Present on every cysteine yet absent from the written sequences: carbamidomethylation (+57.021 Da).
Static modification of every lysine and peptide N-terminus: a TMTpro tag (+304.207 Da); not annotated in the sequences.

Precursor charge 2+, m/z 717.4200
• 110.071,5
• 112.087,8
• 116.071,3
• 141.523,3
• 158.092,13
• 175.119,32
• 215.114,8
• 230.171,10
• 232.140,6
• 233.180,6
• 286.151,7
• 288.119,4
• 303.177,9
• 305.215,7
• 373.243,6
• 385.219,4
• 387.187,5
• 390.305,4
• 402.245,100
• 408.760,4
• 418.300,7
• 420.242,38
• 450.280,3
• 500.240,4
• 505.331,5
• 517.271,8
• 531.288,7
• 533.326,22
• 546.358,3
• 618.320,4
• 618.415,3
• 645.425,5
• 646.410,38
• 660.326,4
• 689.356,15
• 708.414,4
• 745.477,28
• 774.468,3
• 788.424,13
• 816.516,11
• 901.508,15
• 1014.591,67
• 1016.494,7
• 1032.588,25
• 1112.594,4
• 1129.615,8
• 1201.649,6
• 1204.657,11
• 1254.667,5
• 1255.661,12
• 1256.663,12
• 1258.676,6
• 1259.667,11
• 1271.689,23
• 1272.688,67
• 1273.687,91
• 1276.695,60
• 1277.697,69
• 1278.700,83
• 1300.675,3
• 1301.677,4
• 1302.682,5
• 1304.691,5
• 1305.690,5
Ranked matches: {"DILVATDVAGR": "very strong"}
Mods: only the fixed ones
Organism: Homo sapiens
Order taken from the database: none
Ion assignments: 175.119 (y(1)), 232.140 (y(2)), 303.177 (y(3)), 402.245 (y(4)), 517.271 (y(5)), 618.320 (y(6)), 689.356 (y(7)), 788.424 (y(8)), 901.508 (y(9)), 1014.591 (y(10)), 420.242 (b(1)), 533.326 (b(2)), 646.410 (b(3)), 745.477 (b(4)), 816.516 (b(5)), 1032.588 (b(7)), 158.092 (y(1)-NH3), 215.114 (y(2)-NH3), 286.151 (y(3)-NH3), 385.219 (y(4)-NH3), 505.331 (a(2)), 618.415 (a(3)), 708.414 (prec-H2O(2+)), 288.119 (ATD internal), 387.187 (VATD internal), 112.087 (Imm-R-NH3), 305.215 (whole tag)
Further peaks fit a co-eluting peptide: IGAVEEELNR (2+, m/z 717.40): 531.288 (y(4)), 546.358 (b(3)), 645.425 (b(4)), 660.326 (y(5)), 774.468 (b(5)), 1016.494 (y(9))

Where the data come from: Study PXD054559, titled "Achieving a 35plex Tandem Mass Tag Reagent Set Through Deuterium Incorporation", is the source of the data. The biological material was derived from Homo sapiens. Experimental condition: material: cells. The digestion used trypsin. Fragmentation by HCD.